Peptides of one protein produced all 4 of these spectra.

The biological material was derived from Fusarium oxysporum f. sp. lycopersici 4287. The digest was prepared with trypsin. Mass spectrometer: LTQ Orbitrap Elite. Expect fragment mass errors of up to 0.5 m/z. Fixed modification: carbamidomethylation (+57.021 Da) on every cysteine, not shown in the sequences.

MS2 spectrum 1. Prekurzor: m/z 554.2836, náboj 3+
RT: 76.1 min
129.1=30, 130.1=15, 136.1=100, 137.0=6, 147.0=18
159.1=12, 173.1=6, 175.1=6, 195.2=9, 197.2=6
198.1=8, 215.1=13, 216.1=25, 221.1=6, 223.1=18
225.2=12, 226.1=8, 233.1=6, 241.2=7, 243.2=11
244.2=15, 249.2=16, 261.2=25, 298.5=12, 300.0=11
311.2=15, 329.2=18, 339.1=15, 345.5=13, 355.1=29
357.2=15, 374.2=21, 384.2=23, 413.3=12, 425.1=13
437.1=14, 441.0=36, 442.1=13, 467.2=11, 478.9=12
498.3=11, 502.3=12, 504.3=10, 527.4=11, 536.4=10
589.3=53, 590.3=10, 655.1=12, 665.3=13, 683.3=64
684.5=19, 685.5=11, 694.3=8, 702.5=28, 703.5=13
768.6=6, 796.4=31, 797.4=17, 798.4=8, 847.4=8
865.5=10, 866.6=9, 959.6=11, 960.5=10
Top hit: MDHGIEIYLSQLNK (secure, 99%)
Fragment annotation:
* 129.1 = y1-18
* 136.1 = immonium Y
* 147.0 = y1
* 221.1 = b4(2+)
* 243.2 = y2-18
* 261.2 = y2
* 357.2 = y3-17
* 374.2 = y3
* 384.2 = b3
* 441.0 = b4
* 442.1 = b4 iso1
* 502.3 = y4
* 589.3 = y5
* 590.3 = y5 iso1
* 665.3 = b6-18
* 683.3 = b6
* 684.5 = b6 iso1
* 702.5 = y6
* 703.5 = y6 iso1
* 796.4 = b7
* 797.4 = b7 iso1
* 847.4 = y7-18
* 865.5 = y7
* 959.6 = b8

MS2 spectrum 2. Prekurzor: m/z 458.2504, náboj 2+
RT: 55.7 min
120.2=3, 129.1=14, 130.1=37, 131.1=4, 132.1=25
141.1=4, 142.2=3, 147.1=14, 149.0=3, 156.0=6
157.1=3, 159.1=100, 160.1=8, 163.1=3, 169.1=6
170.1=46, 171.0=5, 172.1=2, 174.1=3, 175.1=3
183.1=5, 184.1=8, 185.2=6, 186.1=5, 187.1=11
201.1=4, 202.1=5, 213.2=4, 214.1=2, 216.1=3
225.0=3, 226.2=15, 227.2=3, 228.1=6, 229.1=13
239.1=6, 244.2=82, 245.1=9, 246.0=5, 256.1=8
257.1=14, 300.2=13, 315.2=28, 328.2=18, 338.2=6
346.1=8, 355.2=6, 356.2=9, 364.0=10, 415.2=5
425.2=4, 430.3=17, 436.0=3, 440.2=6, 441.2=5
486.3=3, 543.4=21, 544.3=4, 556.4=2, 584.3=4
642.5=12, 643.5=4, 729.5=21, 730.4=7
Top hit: WSVLDAPK (secure, 99%)
Fragment annotation:
* 129.1 = y1-18
* 130.1 = y1-17
* 147.1 = y1
* 226.2 = y2-18
* 244.2 = y2
* 256.1 = b2-18
* 257.1 = b2-17
* 315.2 = y3
* 355.2 = b3-18
* 356.2 = y7-18(2+) or b3-17
* 430.3 = y4
* 486.3 = b4
* 543.4 = y5
* 544.3 = y5 iso1
* 642.5 = y6
* 643.5 = y6 iso1
* 729.5 = y7
* 730.4 = y7 iso1

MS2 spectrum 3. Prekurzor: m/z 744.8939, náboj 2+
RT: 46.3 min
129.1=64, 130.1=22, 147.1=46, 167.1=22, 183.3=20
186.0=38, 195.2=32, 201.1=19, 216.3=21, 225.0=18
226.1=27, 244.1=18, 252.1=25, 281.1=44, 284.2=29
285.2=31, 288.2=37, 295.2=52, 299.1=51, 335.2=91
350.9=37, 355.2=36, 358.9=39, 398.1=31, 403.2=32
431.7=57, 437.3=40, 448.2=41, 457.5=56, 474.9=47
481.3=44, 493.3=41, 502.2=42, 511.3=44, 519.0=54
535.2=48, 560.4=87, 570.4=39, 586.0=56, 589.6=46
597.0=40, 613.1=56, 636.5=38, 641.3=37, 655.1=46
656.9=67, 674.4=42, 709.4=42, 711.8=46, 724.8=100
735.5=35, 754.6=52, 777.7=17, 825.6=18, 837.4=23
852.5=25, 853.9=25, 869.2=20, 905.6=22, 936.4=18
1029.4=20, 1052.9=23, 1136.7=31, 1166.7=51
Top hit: GAGHNFGIVTSITSK (secure, 99%)
Fragment annotation:
* 129.1 = b2
* 147.1 = y1
* 186.0 = b3
* 216.3 = y2-18
* 335.2 = y3
* 437.3 = b5
* 448.2 = y4
* 535.2 = y5
* 636.5 = y6
* 641.3 = b7
* 735.5 = y7
* 754.6 = b8
* 825.6 = a9
* 905.6 = y9
* 936.4 = b10-18
* 1052.9 = y10
* 1166.7 = y11

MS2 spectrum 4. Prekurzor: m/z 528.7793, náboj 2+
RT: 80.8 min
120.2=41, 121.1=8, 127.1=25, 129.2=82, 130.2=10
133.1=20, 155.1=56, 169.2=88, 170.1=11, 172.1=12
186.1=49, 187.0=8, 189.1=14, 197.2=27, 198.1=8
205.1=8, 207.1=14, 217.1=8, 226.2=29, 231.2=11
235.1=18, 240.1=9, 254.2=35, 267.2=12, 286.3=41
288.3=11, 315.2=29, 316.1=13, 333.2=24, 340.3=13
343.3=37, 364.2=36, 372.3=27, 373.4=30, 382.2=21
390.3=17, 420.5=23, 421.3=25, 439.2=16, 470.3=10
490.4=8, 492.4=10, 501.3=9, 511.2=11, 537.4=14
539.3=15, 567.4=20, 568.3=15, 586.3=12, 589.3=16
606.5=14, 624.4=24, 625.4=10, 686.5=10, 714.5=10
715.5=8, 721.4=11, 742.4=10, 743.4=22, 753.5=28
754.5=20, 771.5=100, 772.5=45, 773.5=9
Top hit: GKFSFFGPVA (secure, 99%)
Fragment annotation:
* 120.2 = immonium F
* 169.2 = b2-17
* 186.1 = b2
* 189.1 = y2
* 286.3 = y3
* 315.2 = b3-18
* 333.2 = b3
* 343.3 = y4
* 420.5 = b4
* 490.4 = y5
* 567.4 = b5
* 714.5 = b6
* 753.5 = b7-18
* 771.5 = b7
* 772.5 = b7 iso1

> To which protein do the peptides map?
FAD-binding PCMH-type domain-containing protein (FOXG_09791, A0A0J9VE01).

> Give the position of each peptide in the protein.
WSVLDAPK (66-73), MDHGIEIYLSQLNK (116-129), GAGHNFGIVTSITSK (221-235), GKFSFFGPVA (493-502).

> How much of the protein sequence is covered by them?
The coverage comes to 47 of 502 residues, or 9%.